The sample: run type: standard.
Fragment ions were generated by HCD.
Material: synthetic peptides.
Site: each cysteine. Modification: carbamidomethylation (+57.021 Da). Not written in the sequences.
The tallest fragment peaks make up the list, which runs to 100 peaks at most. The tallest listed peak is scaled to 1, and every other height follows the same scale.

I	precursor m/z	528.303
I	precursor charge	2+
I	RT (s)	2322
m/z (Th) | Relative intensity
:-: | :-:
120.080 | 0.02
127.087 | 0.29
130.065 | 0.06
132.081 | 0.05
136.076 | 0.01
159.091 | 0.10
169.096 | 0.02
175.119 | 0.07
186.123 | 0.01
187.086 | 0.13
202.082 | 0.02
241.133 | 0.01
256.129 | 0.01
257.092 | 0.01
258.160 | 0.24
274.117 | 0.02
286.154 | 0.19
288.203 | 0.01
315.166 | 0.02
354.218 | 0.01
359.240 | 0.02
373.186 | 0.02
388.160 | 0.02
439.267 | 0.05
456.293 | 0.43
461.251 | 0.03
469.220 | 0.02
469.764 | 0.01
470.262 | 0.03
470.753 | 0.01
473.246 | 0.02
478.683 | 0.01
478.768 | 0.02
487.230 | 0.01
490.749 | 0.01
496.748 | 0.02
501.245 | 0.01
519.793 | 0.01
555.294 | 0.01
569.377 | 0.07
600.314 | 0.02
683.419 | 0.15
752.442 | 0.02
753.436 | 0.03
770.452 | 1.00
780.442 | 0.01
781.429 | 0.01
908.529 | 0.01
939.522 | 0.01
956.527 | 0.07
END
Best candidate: VWSNIPAIR 99%
Molecular formula: C49H78N14O12 | Intensity explained: 76% | Precursor neutral mass: 1054.591 Da
Annotated peaks:
- 175.119: y1
- 288.203: y2
- 359.240: y3
- 456.293: y4
- 569.377: y5
- 683.419: y6
- 770.452: y7
- 956.527: y8
- 478.768: y8(2+)
- 286.154: b2
- 373.186: b3
- 487.230: b4
- 600.314: b5
- 439.267: y4-17
- 752.442: y7-18
- 469.764: y8-18(2+)
- 469.220: b4-18
- 258.160: a2
- 519.793: precursor-17(2+)
- 169.096: internal PA
- 202.082: internal SN
- 274.117: internal WS
- 315.166: internal SNI
- 388.160: internal WSN
- 501.245: internal WSNI
- 159.091: immonium W